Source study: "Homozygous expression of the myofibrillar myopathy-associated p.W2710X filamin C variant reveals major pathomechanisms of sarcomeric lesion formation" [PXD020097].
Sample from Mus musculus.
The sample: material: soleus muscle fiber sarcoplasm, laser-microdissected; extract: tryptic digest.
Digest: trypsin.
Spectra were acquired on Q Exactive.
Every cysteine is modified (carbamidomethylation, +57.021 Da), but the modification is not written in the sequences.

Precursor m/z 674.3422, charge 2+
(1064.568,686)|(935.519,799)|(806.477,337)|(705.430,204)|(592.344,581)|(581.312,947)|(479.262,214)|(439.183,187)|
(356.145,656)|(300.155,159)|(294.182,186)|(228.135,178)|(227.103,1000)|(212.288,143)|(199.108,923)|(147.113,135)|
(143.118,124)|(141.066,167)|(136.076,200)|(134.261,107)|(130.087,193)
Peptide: ADPEETILNAFK
Est. probability: 99%
Other candidates: -
Molecular formula: C60H94N14O21
Monoisotopic mass: 1346.6718 Da
Precursor mass error: -1.4 ppm
From protein: Myosin regulatory light chain 2, ventricular/cardiac muscle isoform (Myl2, P51667)
Position in protein: 93-104
Species: Mus musculus
Specificity: one end was not made by the enzyme
Fragment annotation:
y1+ +K 147.113
y2+ +F 294.182
y4+ +NA 479.262
y5+ +L 592.344
y6+ +I 705.430
y7+ +T 806.477
y8+ +E 935.519
y9+ +E 1064.568
y10++ +P 581.312
y1-NH3+ 130.087
int PE-CO 199.108
int PE 227.103
int LN 228.135
int PEE 356.145